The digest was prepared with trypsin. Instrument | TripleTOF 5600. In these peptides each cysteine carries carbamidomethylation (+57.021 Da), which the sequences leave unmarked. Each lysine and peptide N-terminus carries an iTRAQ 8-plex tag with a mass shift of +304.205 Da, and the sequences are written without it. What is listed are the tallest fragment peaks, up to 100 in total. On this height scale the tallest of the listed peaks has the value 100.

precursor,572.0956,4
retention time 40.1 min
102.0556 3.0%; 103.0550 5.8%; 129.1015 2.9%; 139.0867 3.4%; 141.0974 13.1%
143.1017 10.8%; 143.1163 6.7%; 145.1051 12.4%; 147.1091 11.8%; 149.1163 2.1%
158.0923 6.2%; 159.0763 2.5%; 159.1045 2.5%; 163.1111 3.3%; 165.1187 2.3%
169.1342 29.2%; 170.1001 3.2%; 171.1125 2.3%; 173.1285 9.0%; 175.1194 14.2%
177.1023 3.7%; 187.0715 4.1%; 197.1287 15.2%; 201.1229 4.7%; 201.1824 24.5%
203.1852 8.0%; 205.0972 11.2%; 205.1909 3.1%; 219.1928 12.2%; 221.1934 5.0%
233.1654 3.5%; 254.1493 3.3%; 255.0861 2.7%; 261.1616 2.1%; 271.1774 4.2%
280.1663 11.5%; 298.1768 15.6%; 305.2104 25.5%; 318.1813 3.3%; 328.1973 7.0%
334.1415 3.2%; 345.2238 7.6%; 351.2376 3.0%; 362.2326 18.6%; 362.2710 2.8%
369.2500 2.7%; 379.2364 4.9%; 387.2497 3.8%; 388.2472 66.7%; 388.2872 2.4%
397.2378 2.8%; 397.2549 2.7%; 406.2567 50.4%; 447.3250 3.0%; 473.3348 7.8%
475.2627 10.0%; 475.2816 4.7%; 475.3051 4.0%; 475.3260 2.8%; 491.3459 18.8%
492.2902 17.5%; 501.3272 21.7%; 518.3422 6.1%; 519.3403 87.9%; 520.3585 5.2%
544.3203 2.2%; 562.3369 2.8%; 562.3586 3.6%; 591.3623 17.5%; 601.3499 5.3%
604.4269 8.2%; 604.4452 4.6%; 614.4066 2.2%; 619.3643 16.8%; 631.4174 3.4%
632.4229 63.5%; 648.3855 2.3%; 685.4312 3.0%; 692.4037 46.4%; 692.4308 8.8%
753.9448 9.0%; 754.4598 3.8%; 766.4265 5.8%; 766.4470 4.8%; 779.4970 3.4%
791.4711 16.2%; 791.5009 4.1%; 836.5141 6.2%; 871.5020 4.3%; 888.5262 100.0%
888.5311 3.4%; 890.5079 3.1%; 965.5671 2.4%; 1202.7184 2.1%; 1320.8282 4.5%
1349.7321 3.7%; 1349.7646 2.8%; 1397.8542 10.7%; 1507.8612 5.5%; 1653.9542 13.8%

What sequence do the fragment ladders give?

The precursor is at m/z 572.0956, its charge is 4+, and its neutral mass is 2284.353 Da.

y ions, from the C-terminus, starting at water plus a proton (19.018):
y1 175.1194: +156.1016 = R
y3 345.2238: +170.1044 = a mass that would fit A + V, or G + L/I
y4 492.2902: +147.0664 = F
y5 591.3623: +99.0721 = V
y6 692.4037: +101.0414 = T
y7 791.4711: +99.0674 = V
y8 888.5311: +97.0600 = P
y9 1320.8282: +432.2971 = K(+304.21)
y 1653.9542: +333.1260 = a mass that would fit M(+15.99) + W
Between the last y ion and the whole peptide (MH+): 631.41 = unidentified residues

b ladder, starting at 1.007 for a proton, read from the N-terminus:
b1 406.2567: +405.2494 = T with the terminal +304.21
b2 519.3403: +113.0836 = L/I
b3 632.4229: +113.0826 = L/I
b4 779.4970: +147.0741 = F
b5 836.5141: +57.0171 = G
b6 965.5671: +129.0530 = E
b7 1397.8542: +432.2871 = K(+304.21)

Putting the steps together: TLLFGEKPVTVF[170.1044]R. This is not a full sequence. Any L could be I.

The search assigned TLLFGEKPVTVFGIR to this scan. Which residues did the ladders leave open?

GI accounts for the 170.1044 gap (calc. 170.106).
Calculated mass 2284.377 Da; observed 2284.353 Da.

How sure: 99%
Fragment matches:
175.1194 → y(1)
345.2238 → y(3)
492.2902 → y(4)
591.3623 → y(5)
692.4037 → y(6)
791.4711 → y(7)
888.5311 → y(8)
1320.8282 → y(9)
753.9448 → y(11)(2+)
1653.9542 → y(12)
406.2567 → b(1)
519.3403 → b(2)
632.4229 → b(3)
779.4970 → b(4)
836.5141 → b(5)
965.5671 → b(6)
1397.8542 → b(7)
158.0923 → y(1)-17
271.1774 → y(2)-17
328.1973 → y(3)-17
475.2627 → y(4)-17
871.5020 → y(8)-17
501.3272 → b(2)-18
614.4066 → b(3)-18
491.3459 → a(2)
604.4269 → a(3)
143.1163 → int(GI-28)
159.0763 → int(GE-28)
169.1342 → int(PV-28)
171.1125 → int(GI)
173.1285 → int(VT-28)
177.1023 → int(FG-28)
187.0715 → int(GE)
197.1287 → int(PV)
201.1229 → int(VT)
205.0972 → int(FG)
280.1663 → int(PVT-18)
298.1768 → int(PVT)
318.1813 → int(LFG)
619.3643 → int(GEK)
102.0556 → imm. E
305.2104 → cleaved tag